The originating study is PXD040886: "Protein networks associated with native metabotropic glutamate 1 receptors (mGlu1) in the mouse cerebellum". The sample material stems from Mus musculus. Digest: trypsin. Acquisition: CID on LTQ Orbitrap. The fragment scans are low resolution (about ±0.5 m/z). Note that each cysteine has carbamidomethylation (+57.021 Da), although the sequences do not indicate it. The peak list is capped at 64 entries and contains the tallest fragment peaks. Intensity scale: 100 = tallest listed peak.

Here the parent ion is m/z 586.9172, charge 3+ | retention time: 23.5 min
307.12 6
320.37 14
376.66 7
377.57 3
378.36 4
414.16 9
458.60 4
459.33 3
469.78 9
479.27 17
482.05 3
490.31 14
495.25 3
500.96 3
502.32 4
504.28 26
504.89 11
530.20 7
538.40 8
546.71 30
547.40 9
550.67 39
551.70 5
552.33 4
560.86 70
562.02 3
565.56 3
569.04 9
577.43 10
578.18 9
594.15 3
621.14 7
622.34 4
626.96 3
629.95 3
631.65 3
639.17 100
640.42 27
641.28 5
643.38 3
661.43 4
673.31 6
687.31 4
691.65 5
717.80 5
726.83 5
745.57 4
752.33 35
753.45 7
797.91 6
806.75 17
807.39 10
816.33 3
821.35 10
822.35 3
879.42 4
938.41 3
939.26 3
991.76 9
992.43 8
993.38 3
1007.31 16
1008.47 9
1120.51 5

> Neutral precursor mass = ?
1757.730 Da, which is the difference m/z − 1.00728 multiplied by 3.

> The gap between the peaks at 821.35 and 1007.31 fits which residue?
Here the gap is 185.96, a match for tryptophan (W) with its residue mass of 186.08.

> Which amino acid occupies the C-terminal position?
Lysine, i.e. K.

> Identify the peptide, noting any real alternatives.
KGEVSCCWICTACK
Estimated confidence: 0.99

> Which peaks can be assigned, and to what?
307.12  y2
320.37  y5²⁺
414.16  b4
469.78  y7²⁺
479.27  y4
504.28  b8²⁺
560.86  b9²⁺
629.95  y9²⁺
639.17  y5
661.43  b6
673.31  y10²⁺
726.83  b12²⁺
752.33  y6
753.45  y6 isotope
806.75  b13²⁺ or y13-H2O²⁺
821.35  b7
822.35  b7 isotope
938.41  y7
1007.31  b8
1008.47  b8 isotope
1120.51  b9

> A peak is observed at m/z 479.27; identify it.
The peak at m/z 479.27 is the ion y4, which here means the last 4 residues (TACK), charge 1+.

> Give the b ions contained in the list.
b4, b6, b7, b8, b9 and b12.

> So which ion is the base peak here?
Ion y5 is the peak at m/z 639.17: the last 5 residues (CTACK), charge 1+.

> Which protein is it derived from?
Metabotropic glutamate receptor 1 (Grm1, P97772), residues 538 to 551.